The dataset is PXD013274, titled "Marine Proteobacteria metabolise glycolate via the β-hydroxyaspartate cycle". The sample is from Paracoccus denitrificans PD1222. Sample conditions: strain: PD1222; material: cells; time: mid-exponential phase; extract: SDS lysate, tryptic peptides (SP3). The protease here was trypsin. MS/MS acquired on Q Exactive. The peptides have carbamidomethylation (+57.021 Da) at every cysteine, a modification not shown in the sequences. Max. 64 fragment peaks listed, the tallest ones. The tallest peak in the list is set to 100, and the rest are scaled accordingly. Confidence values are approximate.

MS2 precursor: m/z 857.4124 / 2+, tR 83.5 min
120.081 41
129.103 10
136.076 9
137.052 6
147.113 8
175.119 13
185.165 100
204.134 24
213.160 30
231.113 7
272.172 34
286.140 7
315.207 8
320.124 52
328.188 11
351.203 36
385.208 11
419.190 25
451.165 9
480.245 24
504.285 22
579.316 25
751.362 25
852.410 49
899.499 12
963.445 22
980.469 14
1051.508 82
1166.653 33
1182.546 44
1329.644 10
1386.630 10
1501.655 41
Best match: VIDGFMAQTGDVEFGK, probability 99%
Modified residues: none | Formula: C76H116N18O25S | Calculated mass: 1712.8080 Da | Share of listed intensity explained: 76% | Cleavages seen: 13 of 15 | Protein match: Peptidyl-prolyl cis-trans isomerase (Pden_1916, A1B3B6) | Protein positions: 81-96 | Organism: Paracoccus denitrificans | Measured neutral mass: 1712.810 Da
What each peak is: {"y1 +K": 147.113, "y2 +G": 204.134, "y3 +F": 351.203, "y4 +E": 480.245, "y5 +V": 579.316, "y7 +GD": 751.362, "y8 +T": 852.410, "y9 +Q": 980.469, "y10 +A": 1051.508, "y11 +M": 1182.546, "y13 +GF": 1386.630, "y14 +D": 1501.655, "b2 +VI": 213.160, "b3 +D": 328.188, "b4 +G": 385.208, "y1-H2O": 129.103, "a2": 185.165, "IDG internal": 286.140, "DGF internal": 320.124, "DGFM internal": 451.165, "imm. F": 120.081}